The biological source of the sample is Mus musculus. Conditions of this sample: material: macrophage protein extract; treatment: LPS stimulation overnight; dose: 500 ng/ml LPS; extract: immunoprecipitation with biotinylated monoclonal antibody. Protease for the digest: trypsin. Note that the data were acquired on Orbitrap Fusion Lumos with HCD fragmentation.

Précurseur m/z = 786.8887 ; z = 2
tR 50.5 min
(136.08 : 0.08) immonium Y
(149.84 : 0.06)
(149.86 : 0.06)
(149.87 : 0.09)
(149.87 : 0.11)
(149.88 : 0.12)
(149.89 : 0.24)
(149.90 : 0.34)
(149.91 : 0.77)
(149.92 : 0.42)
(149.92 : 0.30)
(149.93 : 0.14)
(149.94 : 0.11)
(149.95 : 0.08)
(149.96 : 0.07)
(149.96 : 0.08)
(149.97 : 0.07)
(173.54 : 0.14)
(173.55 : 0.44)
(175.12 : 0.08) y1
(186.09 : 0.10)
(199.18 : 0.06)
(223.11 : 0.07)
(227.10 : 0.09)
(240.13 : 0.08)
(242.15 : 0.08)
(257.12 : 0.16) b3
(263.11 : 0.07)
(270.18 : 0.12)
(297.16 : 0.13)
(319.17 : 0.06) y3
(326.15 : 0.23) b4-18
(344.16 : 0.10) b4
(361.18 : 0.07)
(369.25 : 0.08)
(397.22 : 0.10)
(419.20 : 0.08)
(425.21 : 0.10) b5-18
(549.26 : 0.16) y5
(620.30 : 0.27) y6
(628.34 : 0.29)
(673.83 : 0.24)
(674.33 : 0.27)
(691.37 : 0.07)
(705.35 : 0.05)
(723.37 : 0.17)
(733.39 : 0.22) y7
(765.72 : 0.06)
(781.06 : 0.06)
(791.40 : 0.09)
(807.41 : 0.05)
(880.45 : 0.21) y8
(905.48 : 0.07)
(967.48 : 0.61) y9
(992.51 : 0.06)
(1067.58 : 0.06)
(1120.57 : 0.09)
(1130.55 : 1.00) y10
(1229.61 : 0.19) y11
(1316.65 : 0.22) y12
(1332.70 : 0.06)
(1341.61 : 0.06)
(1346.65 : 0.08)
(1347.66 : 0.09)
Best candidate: AGQSVYSFLATEGSR, high, 99%
Chemical formula: C68H105N19O24
Monoisotopic mass: 1571.7580 Da
Matched intensity: 36%
Bond coverage: 10 of 14
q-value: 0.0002
Source protein: ATP-dependent RNA helicase DHX58 (Dhx58, Q99J87)
Protein positions: 474-488
Organism: Mus musculus
Measured neutral mass: 1571.763 Da
Stretches of unproven order: A1-Q3, T11-E12, G13-S14